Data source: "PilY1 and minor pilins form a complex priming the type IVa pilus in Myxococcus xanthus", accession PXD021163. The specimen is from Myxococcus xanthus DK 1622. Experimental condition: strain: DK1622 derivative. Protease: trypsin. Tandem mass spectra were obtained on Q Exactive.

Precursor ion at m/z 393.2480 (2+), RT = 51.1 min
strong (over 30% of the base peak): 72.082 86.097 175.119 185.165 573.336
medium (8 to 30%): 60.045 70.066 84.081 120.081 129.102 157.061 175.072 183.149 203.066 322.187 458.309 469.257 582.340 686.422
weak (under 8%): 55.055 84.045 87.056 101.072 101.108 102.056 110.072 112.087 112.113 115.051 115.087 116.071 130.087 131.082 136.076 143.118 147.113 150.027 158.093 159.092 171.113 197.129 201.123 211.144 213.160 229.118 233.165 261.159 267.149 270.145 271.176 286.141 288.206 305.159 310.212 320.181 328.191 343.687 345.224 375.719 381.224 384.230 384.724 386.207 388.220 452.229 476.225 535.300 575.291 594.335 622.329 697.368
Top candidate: VLDLGLR (99%)
Precursor mass error: +1.0 ppm
Intensity explained: 53%
From protein: Oxidoreductase, molybdopterin-binding (MXAN_0850, Q1DE11)
Order not shown by the fragments: none
Fragment ions: 86.097 imm(L/I) | 72.082 imm(V) | 185.165 a(2) | 573.336 y(5) | 175.119 y(1) | 458.309 y(4) | 686.422 y(6) | 213.160 b(2) | 345.224 y(3) | 201.123 internal-LD-CO | 158.093 y(1)-NH3 | 112.087 imm(R-NH3) | 328.191 b(3) | 286.141 internal-DLG | 229.118 internal-LD | 143.118 internal-LG-CO | 288.206 y(2) | 271.176 y(2)-NH3 | 171.113 internal-LG